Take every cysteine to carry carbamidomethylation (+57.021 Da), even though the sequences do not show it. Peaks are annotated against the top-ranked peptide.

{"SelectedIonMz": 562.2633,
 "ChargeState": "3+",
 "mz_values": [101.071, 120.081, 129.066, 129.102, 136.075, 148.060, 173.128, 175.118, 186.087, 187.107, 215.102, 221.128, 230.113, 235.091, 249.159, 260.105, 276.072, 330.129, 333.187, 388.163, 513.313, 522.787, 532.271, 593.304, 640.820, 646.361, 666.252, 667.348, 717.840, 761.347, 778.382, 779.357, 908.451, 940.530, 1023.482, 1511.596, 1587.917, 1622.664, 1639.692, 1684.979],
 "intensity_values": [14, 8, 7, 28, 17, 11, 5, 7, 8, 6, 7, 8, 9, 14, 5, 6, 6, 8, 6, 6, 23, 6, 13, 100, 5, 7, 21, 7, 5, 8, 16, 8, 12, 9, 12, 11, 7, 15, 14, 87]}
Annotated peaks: 175.118 is y1 +R, 333.187 is y3 +GT, 593.304 is y5 +PY, 778.382 is y7 +GQ, 260.105 is b2 +MQ, 388.163 is b3 +Q, 666.252 is b5 +YD, 761.347 is y7-NH3, 101.071 is immonium Q, 136.075 is immonium Y
Peptide: MQQYDLQGQPYGTR (confident, 99%)
Theoretical neutral mass: 1683.7675 Da
Precursor mass error: +0.3 ppm
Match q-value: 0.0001
Precursor neutral mass: 1683.768 Da

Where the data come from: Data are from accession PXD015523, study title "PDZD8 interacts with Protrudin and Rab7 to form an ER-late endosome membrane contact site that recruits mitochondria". Taxonomy: Homo sapiens. The sample: strain: HCT116; material: cells; treatment: DSP crosslinking; extract: immunoprecipitation, on-bead tryptic digest. Enzyme: trypsin. Instrument: Q Exactive Plus. Fragments with a clear isotope pattern were recalculated as singly charged ions.